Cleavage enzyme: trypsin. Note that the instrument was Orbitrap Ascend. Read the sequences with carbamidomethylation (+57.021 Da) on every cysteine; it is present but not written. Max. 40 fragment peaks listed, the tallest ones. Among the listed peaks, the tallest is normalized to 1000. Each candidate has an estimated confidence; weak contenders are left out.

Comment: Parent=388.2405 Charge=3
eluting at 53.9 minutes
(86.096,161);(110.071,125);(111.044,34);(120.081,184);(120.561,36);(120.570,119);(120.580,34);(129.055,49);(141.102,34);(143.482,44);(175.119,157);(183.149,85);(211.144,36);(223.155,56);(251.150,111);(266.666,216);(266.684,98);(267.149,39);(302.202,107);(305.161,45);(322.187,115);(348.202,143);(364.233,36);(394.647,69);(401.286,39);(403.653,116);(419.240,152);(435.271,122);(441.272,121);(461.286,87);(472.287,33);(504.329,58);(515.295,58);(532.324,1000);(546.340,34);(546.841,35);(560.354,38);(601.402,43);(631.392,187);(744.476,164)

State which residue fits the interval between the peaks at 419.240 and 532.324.
Measured gap 113.084 versus residue mass 113.084: a match to leucine or isoleucine (L/I).

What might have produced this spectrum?
- APLHIVPLFR (confidence 99%)

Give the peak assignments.
imm L/I 86.096; imm H 110.071; imm F 120.081; a2+ 141.102; y1+ 175.119; internal-PL-CO 183.149; internal-PL 211.144; internal-LH-CO 223.155; internal-LH 251.150; b5++ 266.666; y2-NH3+ 305.161; y2+ 322.187; internal-PLH 348.202; internal-LHI 364.233; b4+ 419.240; y3+ 435.271; y7++ 441.272; internal-PLHI 461.286; a5+ 504.329; y4-NH3+ 515.295; b5+ 532.324; y9++ 546.340; y9++ iso1 546.841; internal-PLHIV 560.354; b6+ 631.392; y6+ 744.476